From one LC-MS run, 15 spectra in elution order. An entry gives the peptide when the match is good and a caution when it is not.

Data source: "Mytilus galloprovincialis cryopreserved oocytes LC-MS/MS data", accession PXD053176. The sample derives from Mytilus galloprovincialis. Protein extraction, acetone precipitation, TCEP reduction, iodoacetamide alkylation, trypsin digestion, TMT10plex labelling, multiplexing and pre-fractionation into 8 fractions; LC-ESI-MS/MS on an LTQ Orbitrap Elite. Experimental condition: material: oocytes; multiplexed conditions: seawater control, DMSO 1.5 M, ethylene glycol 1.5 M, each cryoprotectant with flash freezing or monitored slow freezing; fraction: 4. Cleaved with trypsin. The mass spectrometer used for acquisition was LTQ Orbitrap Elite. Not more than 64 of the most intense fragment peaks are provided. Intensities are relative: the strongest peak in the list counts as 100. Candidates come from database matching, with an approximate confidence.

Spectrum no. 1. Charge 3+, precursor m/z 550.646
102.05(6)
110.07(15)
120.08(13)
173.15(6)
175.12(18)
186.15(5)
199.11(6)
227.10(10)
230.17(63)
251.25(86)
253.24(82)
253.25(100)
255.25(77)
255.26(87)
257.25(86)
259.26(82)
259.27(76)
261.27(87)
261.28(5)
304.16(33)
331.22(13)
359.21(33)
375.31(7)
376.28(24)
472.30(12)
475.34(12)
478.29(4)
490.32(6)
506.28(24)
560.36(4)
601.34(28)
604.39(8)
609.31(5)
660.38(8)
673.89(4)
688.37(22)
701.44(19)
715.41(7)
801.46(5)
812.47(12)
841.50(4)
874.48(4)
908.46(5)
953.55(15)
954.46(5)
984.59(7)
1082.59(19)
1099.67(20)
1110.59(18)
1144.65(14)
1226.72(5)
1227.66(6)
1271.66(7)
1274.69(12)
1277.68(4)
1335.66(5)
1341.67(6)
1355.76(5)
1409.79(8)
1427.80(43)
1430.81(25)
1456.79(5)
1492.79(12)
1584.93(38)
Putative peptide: (tmt)-ELESIM(ox)PEVK(tmt) via the M+1 peak (confidence 0.90)
Peak assignments:
- 102.05: Imm-E
- 230.17: cleaved tag
- 331.22: a1
- 359.21: b1
- 376.28: y1
- 472.30: b2
- 475.34: y2
- 601.34: b3
- 604.39: y3
- 660.38: a4
- 688.37: b4
- 701.44: y4
- 801.46: b5
- 984.59: y7-CH4SO
- 1110.59: b8-CH4SO
- 1226.72: y9-CH4SO

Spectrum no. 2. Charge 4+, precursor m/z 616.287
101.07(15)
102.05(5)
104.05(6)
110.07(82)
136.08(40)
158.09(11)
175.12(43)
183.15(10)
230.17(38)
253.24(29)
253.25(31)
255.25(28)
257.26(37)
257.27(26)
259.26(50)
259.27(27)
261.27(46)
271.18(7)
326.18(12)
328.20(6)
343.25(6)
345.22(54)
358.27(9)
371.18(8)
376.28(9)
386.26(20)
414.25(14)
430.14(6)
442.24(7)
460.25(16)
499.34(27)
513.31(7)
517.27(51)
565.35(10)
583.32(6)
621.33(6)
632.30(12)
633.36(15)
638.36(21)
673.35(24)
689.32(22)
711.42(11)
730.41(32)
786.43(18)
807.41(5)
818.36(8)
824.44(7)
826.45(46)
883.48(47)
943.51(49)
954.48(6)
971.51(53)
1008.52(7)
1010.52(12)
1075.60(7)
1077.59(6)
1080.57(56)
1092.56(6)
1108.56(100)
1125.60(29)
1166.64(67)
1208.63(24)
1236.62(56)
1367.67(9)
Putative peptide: (tmt)-HRDWFHQMYNEGN(deam)GN(deam)GLR (confidence 0.99)
Peak assignments:
- 101.07: Imm-Q
- 102.05: Imm-E
- 104.05: Imm-M
- 110.07: Imm-H
- 136.08: Imm-Y
- 158.09: y1-NH3
- 175.12: y1
- 230.17: cleaved tag
- 271.18: y2-NH3
- 328.20: y3-NH3
- 345.22: y3
- 442.24: y4-H2O
- 460.25: y4
- 517.27: y5
- 621.33: b3-NH3
- 632.30: y6
- 638.36: b3
- 689.32: y7
- 807.41: b4-NH3
- 818.36: y8
- 824.44: b4
- 943.51: a5
- 954.48: b5-NH3
- 971.51: b5
- 1080.57: a6
- 1108.56: b6
- 1208.63: a7
- 1236.62: b7
- 1367.67: b8

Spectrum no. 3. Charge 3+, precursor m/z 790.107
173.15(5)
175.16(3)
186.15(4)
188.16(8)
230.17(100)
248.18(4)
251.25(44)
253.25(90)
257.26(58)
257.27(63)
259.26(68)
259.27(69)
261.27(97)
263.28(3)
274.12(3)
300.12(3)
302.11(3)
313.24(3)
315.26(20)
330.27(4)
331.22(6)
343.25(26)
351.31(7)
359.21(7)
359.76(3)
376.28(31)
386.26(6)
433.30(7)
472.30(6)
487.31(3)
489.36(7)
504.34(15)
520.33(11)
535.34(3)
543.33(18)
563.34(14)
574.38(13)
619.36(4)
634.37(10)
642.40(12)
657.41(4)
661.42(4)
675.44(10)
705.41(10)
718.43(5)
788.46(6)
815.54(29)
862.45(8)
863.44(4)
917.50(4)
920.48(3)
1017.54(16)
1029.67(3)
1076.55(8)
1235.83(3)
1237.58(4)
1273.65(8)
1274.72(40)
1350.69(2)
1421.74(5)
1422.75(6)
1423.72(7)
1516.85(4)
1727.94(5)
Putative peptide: (tmt)-IK(tmt)N(deam)GVSTDIEM(ox)ANSGK(tmt) (confidence 0.95)
Peak assignments:
- 230.17: cleaved tag
- 315.26: a1
- 343.25: b1
- 376.28: y1
- 433.30: y2
- 520.33: y3
- 634.37: y4
- 705.41: y5
- 815.54: b3

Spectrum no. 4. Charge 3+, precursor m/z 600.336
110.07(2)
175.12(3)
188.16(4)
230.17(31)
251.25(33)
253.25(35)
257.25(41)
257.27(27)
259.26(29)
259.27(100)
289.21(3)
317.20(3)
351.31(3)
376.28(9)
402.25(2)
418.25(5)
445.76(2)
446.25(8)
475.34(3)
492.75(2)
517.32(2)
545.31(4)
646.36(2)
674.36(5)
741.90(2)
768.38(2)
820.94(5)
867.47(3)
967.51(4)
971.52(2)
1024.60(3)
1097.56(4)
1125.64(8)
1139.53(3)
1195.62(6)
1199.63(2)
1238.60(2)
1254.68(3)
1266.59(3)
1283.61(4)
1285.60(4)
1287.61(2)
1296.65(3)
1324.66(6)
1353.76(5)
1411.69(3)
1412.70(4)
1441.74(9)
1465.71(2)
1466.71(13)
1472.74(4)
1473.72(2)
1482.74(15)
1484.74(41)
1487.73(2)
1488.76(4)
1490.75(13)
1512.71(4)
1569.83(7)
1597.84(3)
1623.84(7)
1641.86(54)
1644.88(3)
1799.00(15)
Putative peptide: no peptide assigned

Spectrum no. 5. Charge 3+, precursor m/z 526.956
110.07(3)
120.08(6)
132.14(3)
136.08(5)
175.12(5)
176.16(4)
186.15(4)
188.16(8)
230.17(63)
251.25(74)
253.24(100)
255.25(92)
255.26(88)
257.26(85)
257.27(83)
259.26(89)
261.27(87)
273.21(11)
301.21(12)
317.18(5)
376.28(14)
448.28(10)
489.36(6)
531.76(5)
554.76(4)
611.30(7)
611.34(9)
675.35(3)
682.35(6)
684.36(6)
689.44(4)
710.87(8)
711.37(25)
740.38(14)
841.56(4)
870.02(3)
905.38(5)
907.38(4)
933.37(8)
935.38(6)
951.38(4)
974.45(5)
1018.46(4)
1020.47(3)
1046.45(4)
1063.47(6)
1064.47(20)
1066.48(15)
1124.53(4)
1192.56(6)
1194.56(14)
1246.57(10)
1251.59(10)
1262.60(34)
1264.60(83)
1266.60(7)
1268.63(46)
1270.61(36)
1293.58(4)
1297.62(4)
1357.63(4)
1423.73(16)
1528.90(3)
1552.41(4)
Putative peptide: (tmt)-AFYEQAEIK(tmt) with a sodium ion in place of a proton (+21.982 Da) (unlocalised) (confidence 0.40)
Peak assignments:
- 120.08: Imm-F
- 136.08: Imm-Y
- 230.17: cleaved tag
- 273.21: a1
- 301.21: b1
- 376.28: y1
- 448.28: b2
- 489.36: y2
- 611.34: b3
- 740.38: b4

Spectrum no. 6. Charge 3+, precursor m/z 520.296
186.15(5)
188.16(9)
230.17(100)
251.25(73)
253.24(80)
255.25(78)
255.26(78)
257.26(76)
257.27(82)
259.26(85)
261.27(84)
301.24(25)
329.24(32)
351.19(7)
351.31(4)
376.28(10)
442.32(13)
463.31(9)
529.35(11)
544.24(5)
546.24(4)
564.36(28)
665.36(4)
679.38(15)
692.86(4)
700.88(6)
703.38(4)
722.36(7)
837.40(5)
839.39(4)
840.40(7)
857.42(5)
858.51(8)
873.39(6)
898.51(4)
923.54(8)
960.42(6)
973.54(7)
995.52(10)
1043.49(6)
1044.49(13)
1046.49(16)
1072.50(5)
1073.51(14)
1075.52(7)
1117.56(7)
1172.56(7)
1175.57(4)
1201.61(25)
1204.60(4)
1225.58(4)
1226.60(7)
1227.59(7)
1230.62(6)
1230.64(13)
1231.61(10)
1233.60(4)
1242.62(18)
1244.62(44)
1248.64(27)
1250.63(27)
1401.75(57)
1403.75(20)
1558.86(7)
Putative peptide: (tmt)-VISLTDDTSK(tmt) with a sodium ion in place of a proton (+21.982 Da); the site is not settled (confidence 0.40)
Peak assignments:
- 230.17: cleaved tag
- 301.24: a1
- 329.24: b1
- 376.28: y1
- 442.32: b2
- 463.31: y2
- 529.35: b3
- 564.36: y3
- 679.38: y4
- 995.52: b7
- 1117.56: y8
- 1230.64: y9
- 1558.86: precursor

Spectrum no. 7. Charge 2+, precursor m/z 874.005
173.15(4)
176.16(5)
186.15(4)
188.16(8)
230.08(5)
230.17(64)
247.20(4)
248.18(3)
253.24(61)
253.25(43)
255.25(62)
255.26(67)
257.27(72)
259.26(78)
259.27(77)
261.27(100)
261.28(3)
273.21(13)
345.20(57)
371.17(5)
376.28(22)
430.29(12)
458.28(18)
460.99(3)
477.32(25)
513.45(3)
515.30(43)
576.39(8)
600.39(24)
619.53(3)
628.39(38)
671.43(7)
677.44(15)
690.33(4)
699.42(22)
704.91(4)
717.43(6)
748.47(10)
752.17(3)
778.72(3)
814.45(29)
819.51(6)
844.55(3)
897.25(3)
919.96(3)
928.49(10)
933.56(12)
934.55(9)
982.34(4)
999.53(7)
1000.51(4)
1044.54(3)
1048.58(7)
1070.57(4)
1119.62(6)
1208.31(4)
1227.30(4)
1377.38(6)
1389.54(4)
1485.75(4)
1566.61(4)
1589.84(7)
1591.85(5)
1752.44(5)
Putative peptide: (tmt)-DLGLAN(deam)NAATVTK(tmt) (confidence 0.99)
Peak assignments:
- 230.17: cleaved tag
- 345.20: b1
- 376.28: y1
- 430.29: a2
- 458.28: b2
- 477.32: y2
- 515.30: b3
- 576.39: y3
- 600.39: a4
- 628.39: b4
- 671.43: a5
- 677.44: y4
- 699.42: b5
- 748.47: y5
- 814.45: b6
- 819.51: y6
- 928.49: b7
- 933.56: y7
- 999.53: b8
- 1048.58: y8
- 1070.57: b9
- 1119.62: y9

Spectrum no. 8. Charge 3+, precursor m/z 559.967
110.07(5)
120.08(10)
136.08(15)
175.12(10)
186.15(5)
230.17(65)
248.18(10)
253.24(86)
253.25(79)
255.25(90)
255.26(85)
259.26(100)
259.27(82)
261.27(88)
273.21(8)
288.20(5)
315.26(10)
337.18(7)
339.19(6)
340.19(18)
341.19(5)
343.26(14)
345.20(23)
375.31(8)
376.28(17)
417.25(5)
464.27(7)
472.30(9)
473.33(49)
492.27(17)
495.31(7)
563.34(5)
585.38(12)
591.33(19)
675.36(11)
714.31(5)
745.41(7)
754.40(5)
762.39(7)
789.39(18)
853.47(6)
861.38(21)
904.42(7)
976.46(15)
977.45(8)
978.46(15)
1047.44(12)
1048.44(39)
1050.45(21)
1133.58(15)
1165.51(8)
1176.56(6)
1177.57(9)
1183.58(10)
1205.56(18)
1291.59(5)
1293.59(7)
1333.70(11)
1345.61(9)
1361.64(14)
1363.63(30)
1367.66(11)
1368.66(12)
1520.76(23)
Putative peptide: (tmt)-DFVYVSQDPK(tmt) with a sodium ion in place of a proton (+21.982 Da); the site is not settled (confidence 0.40)
Peak assignments:
- 120.08: Imm-F
- 136.08: Imm-Y
- 230.17: cleaved tag
- 345.20: b1
- 376.28: y1
- 464.27: a2
- 473.33: y2
- 492.27: b2
- 563.34: a3
- 591.33: b3
- 754.40: b4
- 853.47: b5
- 1177.57: a8
- 1205.56: b8
- 1333.70: y9

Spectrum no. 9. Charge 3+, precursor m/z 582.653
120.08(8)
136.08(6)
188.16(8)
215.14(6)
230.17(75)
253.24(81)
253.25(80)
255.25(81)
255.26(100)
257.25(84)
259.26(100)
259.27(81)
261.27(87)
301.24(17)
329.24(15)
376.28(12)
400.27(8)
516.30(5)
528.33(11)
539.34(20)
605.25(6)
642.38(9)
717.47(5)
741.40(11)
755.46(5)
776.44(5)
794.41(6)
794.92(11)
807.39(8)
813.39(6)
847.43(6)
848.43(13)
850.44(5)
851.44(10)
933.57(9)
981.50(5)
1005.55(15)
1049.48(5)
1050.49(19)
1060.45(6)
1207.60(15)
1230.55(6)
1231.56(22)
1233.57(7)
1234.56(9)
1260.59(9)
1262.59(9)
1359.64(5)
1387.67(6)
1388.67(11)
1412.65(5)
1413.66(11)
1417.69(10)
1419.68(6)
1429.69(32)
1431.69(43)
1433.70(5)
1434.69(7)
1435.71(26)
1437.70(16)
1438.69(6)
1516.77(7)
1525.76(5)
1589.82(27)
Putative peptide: (tmt)-VAQNILDSDYK(tmt) with a sodium ion in place of a proton (+21.982 Da) (unlocalised) (confidence 0.40)
Peak assignments:
- 136.08: Imm-Y
- 230.17: cleaved tag
- 301.24: a1
- 329.24: b1
- 376.28: y1
- 400.27: b2
- 528.33: b3
- 539.34: y2
- 642.38: b4
- 741.40: y4
- 755.46: b5
- 1005.55: b7
- 1207.60: b9
- 1417.69: y10

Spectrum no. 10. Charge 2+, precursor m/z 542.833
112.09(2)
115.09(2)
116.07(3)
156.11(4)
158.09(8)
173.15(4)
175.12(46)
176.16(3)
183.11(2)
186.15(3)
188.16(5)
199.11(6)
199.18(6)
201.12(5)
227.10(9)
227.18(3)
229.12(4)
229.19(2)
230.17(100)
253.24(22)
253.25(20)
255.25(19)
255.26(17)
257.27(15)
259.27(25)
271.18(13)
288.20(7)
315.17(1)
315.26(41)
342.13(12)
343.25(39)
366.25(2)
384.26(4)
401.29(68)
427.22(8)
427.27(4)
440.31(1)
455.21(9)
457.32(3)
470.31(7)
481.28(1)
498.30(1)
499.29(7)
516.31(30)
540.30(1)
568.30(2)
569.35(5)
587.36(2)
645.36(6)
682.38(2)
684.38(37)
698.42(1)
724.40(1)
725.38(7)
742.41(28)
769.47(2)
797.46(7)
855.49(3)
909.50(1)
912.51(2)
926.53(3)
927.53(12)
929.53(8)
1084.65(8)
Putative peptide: (tmt)-IPEN(deam)LLR (confidence 0.99)
Peak assignments:
- 112.09: Imm-R-NH3
- 158.09: y1-NH3
- 175.12: y1
- 199.11: internal PE-CO
- 199.18: internal LL-CO
- 201.12: internal N(deam)L-CO
- 227.10: internal PE
- 227.18: internal LL
- 229.12: internal N(deam)L
- 230.17: cleaved tag
- 271.18: y2-NH3
- 288.20: y2
- 315.26: a1
- 342.13: internal PEN(deam)
- 343.25: b1
- 384.26: y3-NH3
- 401.29: y3
- 440.31: b2
- 455.21: internal PEN(deam)L
- 498.30: y4-H2O
- 499.29: y4-NH3
- 516.31: y4
- 568.30: internal PEN(deam)LL
- 569.35: b3
- 645.36: y5
- 684.38: b4
- 724.40: y6-H2O
- 725.38: y6-NH3
- 742.41: y6
- 769.47: a5
- 797.46: b5
- 1084.65: precursor

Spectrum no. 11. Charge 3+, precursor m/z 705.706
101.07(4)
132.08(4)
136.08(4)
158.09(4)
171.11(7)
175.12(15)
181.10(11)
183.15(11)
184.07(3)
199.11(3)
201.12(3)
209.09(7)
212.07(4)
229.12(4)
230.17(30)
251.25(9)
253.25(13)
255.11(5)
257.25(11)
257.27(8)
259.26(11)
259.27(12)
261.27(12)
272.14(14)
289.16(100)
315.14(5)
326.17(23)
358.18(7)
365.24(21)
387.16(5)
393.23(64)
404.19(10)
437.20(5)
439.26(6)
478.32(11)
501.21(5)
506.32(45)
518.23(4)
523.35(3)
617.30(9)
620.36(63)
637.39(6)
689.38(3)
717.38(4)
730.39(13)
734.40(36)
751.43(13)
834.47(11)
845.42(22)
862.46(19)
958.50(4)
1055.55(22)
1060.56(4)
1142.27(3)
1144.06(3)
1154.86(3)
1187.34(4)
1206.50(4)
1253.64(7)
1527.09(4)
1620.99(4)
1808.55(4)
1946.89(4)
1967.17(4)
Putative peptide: (tmt)-YINNQPTPIDIVNN(deam)NR (confidence 0.99)
Peak assignments:
- 101.07: Imm-Q
- 136.08: Imm-Y
- 158.09: y1-NH3
- 171.11: internal PT-CO
- 175.12: y1
- 181.10: internal PT-H2O
- 199.11: internal PT
- 201.12: internal ID-CO
- 229.12: internal ID
- 230.17: cleaved tag
- 272.14: y2-NH3
- 289.16: y2
- 326.17: internal PID
- 365.24: a1
- 387.16: y3-NH3
- 393.23: b1
- 404.19: y3
- 439.26: internal PIDI
- 478.32: a2
- 501.21: y4-NH3
- 506.32: b2
- 518.23: y4
- 617.30: y5
- 620.36: b3
- 717.38: b4-NH3
- 730.39: y6
- 734.40: b4
- 834.47: a5
- 845.42: y7
- 862.46: b5
- 958.50: y8
- 1055.55: y9
- 1060.56: b7
- 1253.64: y11

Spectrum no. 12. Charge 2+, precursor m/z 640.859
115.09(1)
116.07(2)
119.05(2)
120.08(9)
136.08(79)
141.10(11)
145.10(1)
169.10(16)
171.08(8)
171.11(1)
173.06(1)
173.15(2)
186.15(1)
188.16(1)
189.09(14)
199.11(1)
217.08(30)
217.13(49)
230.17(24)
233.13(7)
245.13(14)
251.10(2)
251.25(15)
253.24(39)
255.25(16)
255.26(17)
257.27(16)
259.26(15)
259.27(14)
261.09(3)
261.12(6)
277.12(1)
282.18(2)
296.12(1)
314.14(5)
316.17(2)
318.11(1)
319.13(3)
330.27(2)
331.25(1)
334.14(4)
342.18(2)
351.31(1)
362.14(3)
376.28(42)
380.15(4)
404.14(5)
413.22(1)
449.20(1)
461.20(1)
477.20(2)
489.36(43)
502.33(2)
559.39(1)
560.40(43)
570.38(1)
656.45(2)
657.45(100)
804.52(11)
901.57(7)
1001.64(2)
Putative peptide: TDYPFPALK(tmt) (confidence 0.99)
Peak assignments:
- 120.08: Imm-F
- 136.08: Imm-Y
- 141.10: internal PA-CO
- 169.10: internal PA
- 189.09: a2
- 217.08: b2
- 217.13: internal PF-CO
- 230.17: cleaved tag
- 233.13: internal YP-CO
- 245.13: internal PF
- 261.12: internal YP
- 282.18: internal PAL
- 316.17: internal FPA
- 342.18: internal PFP
- 362.14: b3-H2O
- 376.28: y1
- 380.15: b3
- 413.22: internal PFPA
- 449.20: a4
- 477.20: b4
- 489.36: y2
- 560.40: y3
- 657.45: y4
- 804.52: y5
- 901.57: y6

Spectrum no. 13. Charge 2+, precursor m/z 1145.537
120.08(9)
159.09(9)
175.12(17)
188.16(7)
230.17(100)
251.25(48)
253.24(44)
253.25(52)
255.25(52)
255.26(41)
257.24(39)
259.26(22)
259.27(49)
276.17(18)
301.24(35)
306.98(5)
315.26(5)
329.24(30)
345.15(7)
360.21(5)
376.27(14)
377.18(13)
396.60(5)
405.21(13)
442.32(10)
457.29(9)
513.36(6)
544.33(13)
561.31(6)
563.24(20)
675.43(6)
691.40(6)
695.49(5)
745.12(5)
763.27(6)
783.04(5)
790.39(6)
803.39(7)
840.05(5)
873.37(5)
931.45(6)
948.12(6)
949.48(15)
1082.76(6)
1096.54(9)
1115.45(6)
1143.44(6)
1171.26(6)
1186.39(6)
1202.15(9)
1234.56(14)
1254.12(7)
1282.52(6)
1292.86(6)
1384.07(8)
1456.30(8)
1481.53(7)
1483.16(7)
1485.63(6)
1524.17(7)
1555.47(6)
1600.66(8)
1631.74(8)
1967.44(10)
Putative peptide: (tmt)-VQSFEEFC(cam)GGTLWN(deam)ETR (confidence 0.90)
Peak assignments:
- 120.08: Imm-F
- 159.09: Imm-W
- 175.12: y1
- 230.17: cleaved tag
- 276.17: y2
- 301.24: a1
- 329.24: b1
- 405.21: y3
- 457.29: b2
- 544.33: b3
- 691.40: b4
- 949.48: b6

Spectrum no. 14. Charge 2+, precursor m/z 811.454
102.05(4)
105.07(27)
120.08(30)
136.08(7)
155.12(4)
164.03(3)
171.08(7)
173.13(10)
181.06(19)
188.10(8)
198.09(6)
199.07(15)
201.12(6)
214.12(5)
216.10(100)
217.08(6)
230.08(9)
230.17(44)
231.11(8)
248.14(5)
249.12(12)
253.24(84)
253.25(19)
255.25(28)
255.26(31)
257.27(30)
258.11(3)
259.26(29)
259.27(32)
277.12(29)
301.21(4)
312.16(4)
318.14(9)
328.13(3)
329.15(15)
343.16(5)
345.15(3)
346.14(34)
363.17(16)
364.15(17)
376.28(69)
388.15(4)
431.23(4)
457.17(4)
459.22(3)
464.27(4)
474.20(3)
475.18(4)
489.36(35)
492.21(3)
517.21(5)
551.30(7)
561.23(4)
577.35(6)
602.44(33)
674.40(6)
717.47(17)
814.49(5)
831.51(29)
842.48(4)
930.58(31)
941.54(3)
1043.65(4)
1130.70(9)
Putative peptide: SQFESIVNDLIK(tmt) (confidence 0.99)
Peak assignments:
- 102.05: Imm-E
- 120.08: Imm-F
- 173.13: internal SI-CO
- 188.10: a2
- 198.09: b2-H2O
- 199.07: b2-NH3
- 201.12: internal SI
- 214.12: internal VN
- 216.10: b2
- 217.08: internal ES
- 230.08: internal ND
- 230.17: cleaved tag
- 249.12: internal FE-CO
- 277.12: internal FE
- 329.15: internal VND
- 343.16: internal NDL
- 345.15: b3-H2O
- 346.14: b3-NH3
- 363.17: b3
- 364.15: internal FES
- 376.28: y1
- 474.20: b4-H2O
- 475.18: b4-NH3
- 489.36: y2
- 492.21: b4
- 561.23: b5-H2O
- 602.44: y3
- 717.47: y4
- 814.49: y5-NH3
- 831.51: y5
- 930.58: y6
- 1130.70: y8

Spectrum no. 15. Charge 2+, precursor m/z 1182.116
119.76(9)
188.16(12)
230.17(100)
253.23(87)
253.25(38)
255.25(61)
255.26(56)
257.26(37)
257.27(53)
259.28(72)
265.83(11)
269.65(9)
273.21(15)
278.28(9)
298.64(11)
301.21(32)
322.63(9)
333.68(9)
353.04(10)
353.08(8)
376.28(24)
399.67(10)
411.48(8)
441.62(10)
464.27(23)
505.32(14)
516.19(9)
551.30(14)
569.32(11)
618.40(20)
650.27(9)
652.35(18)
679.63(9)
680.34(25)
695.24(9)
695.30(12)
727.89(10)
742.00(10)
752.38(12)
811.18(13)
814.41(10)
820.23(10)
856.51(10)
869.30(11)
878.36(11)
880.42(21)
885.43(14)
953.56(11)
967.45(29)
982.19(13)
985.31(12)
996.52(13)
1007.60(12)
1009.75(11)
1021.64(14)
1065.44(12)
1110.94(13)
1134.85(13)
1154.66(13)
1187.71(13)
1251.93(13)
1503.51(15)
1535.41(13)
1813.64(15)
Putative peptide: (tmt)-AYSEAESAFGN(deam)GALFLEK(tmt) (confidence 0.85)
Peak assignments:
- 230.17: cleaved tag
- 273.21: a1
- 301.21: b1
- 376.28: y1
- 464.27: b2
- 505.32: y2
- 551.30: b3
- 618.40: y3
- 652.35: a4
- 680.34: b4
- 880.42: b6
- 967.45: b7